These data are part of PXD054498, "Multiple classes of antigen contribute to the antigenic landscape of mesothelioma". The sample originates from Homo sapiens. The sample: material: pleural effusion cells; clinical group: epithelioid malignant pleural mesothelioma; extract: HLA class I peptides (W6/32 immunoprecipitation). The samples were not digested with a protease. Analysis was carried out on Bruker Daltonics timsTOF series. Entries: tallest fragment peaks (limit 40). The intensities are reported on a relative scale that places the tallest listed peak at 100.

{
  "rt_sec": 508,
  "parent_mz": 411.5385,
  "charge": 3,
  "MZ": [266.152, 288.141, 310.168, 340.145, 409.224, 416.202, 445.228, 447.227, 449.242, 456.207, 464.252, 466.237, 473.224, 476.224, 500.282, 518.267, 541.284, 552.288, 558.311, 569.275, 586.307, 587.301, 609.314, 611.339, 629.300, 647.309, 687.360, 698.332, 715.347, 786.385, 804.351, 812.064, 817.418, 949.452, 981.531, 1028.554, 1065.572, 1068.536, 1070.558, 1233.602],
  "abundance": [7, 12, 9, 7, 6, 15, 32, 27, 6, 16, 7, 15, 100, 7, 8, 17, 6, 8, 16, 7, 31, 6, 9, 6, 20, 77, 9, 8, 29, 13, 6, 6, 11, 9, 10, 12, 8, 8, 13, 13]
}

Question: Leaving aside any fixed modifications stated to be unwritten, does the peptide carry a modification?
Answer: No modification to report.

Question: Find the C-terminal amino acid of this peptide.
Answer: Y, tyrosine.

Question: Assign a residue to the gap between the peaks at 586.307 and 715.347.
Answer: The difference is 129.040, which corresponds to glutamate (E), residue mass 129.043.

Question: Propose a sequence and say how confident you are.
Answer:
1. RMQGLEAHKY (prob. 0.99)

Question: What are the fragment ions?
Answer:
473.22: b_4
647.31: y_5
445.23: a_4
586.31: b_5
715.35: b_6
447.23: y_3
629.30: y_5-18
518.27: y_4
558.31: a_5
466.24: internal-EAHK
416.20: b_3
786.39: b_7
288.14: b_2
817.42: y_7
310.17: y_2
687.36: a_6
698.33: b_6-17
569.28: b_5-17
587.30: b_5 isotope

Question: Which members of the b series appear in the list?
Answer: b2, b3, b4, b5, b6 and b7.